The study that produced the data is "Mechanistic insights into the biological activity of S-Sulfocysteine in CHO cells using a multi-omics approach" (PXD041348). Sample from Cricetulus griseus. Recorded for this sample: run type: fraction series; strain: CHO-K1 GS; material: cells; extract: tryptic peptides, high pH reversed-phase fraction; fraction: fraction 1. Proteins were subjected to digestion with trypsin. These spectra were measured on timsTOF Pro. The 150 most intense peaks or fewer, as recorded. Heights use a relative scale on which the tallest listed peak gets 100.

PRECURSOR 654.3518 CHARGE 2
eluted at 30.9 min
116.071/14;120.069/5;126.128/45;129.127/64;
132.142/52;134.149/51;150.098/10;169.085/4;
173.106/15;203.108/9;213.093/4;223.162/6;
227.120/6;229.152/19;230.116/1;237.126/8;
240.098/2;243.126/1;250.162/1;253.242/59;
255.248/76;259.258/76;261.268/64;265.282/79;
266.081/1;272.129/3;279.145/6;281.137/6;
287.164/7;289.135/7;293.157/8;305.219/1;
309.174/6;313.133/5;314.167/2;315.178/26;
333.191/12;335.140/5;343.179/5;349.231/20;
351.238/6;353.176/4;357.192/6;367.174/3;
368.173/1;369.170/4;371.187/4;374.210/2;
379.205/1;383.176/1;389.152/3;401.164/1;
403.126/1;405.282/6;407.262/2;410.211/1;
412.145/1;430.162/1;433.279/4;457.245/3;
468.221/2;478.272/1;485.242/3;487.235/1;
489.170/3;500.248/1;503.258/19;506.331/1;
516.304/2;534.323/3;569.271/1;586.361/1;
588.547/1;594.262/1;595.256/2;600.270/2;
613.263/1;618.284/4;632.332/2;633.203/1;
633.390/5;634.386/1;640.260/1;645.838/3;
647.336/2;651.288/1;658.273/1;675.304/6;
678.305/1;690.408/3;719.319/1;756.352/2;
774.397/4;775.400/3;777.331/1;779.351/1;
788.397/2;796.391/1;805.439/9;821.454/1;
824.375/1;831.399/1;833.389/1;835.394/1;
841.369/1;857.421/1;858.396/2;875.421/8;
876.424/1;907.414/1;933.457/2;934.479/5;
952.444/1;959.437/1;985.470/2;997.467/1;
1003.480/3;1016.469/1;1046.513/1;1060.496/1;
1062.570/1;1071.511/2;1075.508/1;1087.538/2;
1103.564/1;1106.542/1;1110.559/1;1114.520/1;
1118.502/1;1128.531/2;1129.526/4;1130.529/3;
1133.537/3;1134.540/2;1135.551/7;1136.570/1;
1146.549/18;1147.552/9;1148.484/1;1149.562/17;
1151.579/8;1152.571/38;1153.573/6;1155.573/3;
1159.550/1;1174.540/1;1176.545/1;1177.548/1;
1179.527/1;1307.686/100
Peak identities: 374.210 (y(3)); 503.258 (y(4)); 618.284 (y(5)); 675.304 (y(6)); 875.421 (y(8)); 433.279 (b(1)); 534.323 (b(2)); 633.390 (b(3)); 690.408 (b(4)); 805.439 (b(5)); 934.479 (b(6)); 357.192 (y(3)-NH3); 485.242 (y(4)-H2O); 243.126 (y(4)-H2O²⁺); 600.270 (y(5)-H2O); 658.273 (y(6)-NH3); 857.421 (y(8)-H2O); 858.396 (y(8)-NH3); 516.304 (b(2)-H2O); 405.282 (a(1)); 506.331 (a(2)); 645.838 (parent-NH3²⁺); 1307.686 (parent); 126.128 (tag reporter); 129.127 (tag reporter); 132.142 (tag reporter); 134.149 (tag reporter); 876.424 (y(8) isotope)
Best candidate: (+304.21)-QTVGDEQAR [90%]
Theoretical neutral mass: 1306.6802 Da
Share of listed intensity explained: 33%
Species: Cricetulus griseus
Precursor neutral mass: 1306.689 Da
Stretches of unproven order: Q7-R9